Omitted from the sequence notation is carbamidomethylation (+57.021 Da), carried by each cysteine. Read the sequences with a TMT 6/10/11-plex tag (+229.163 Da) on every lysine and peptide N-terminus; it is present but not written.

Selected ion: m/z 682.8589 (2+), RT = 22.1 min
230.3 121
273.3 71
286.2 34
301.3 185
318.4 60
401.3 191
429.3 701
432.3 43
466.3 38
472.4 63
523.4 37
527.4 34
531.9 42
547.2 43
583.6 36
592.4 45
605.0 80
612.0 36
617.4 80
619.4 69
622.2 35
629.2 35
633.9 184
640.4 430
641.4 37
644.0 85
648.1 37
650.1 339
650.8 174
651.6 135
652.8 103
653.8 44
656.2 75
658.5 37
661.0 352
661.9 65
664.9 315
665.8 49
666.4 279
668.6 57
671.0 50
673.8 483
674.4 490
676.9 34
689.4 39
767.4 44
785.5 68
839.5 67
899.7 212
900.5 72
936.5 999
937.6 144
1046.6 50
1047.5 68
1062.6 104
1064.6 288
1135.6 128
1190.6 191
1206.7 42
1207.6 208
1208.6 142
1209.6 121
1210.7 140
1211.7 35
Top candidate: AQPGTTNYQR [confident, 99%]
Precursor error: -1.1 ppm
Bonds covered: 7 of 9
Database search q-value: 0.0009
Organism: Homo sapiens
Neutral mass: 1363.703 Da
Peak identities: a1 = 273.3, y2-NH3 = 286.2, b1 = 301.3, a2 = 401.3, b2 = 429.3, y3 = 466.3, b5-H2O = 666.4, precursor-H2O 2+ = 673.8, b6-H2O = 767.4, b6 = 785.5, y7 = 839.5, b7 = 899.7, b7 M+1 = 900.5, y8 = 936.5, y8 M+1 = 937.6, y9-H2O = 1046.6, y9-NH3 = 1047.5, b8 = 1062.6, y9 = 1064.6, b9 = 1190.6

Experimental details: Sample origin: Homo sapiens. The proteins were cleaved with trypsin. Instrument = Orbitrap Fusion Lumos; fragmentation = CID. MS2 resolution: low (0.5 m/z tolerance).